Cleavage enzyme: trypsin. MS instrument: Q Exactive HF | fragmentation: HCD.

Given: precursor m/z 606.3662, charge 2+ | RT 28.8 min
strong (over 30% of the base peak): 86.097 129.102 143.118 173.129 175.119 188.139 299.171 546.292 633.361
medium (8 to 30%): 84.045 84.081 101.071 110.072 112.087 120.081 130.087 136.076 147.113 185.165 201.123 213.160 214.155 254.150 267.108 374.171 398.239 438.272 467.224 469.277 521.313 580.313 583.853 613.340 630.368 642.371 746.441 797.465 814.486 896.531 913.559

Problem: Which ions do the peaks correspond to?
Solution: 84.045 = imm E-H2O, 86.097 = imm L/I, 101.071 = imm Q, 112.087 = imm R-NH3, 143.118 = a1, 175.119 = y1, 299.171 = b2, 398.239 = b3, 469.277 = b4, 521.313 = y9 2+, 613.340 = y5-NH3, 630.368 = y5, 797.465 = y7-NH3, 814.486 = y7, 896.531 = y8-NH3, 913.559 = y8

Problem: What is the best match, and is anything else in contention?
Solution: [+57.0215]-LQVALGELRR
Probability correct: 85%

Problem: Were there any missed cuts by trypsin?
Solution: After R9; 1 in total.

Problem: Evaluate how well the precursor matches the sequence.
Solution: Compared with the calculated m/z (606.3646), the error amounts to +2.7 ppm.